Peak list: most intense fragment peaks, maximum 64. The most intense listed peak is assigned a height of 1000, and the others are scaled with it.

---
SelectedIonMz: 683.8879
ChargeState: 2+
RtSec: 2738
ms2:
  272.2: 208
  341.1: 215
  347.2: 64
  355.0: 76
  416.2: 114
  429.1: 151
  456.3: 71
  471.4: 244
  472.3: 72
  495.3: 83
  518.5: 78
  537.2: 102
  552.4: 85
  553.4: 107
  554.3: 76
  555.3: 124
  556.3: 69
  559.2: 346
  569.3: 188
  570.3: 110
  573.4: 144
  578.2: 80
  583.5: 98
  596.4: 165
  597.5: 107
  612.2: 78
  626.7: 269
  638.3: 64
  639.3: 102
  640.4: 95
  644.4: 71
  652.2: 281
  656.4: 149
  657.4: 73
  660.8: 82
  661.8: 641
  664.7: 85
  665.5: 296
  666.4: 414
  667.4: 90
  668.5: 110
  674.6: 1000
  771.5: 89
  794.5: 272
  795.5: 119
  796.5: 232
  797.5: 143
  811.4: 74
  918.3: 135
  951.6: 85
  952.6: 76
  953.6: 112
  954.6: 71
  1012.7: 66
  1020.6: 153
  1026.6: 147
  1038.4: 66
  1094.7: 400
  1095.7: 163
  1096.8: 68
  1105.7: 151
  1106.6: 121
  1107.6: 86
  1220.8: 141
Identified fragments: {"y3": 347.2, "b5": 495.3, "y5": 573.4, "b6": 596.4, "a7": 665.5, "y6": 674.6, "y7": 771.5, "b8": 794.5, "b8 isotope": 795.5, "b10": 1020.6, "y11-NH3": 1094.7, "y11-NH3 isotope": 1095.7, "b12": 1220.8}
Potential peptides:
  RVPAATPTPESLK [99%]
Modified residues: none
Monoisotopic mass: 1365.7616 Da
Precursor error: -0.3 ppm
From protein: WGR domain protein (MXAN_5849, Q1D037)
Species: Myxococcus xanthus
Measured neutral mass: 1365.761 Da
Stretches of unproven order: R1-A5, P9-E10, S11-L12

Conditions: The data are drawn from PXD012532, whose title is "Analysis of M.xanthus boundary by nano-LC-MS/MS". Organism of origin: Myxococcus xanthus DK 1622. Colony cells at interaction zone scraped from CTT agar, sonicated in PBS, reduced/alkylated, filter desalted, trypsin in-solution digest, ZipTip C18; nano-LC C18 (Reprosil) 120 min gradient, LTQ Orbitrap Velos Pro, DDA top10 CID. Recorded for this sample: strain: DK1622; material: colony cells from interaction zone; medium: CTT agar (1.5%); pairing: wild type with wild type (non-boundary); genotype: wild type. Protein cleavage by trypsin. Acquisition: CID on LTQ Orbitrap Velos. Low-resolution MS/MS; allow 0.5 m/z on fragment masses.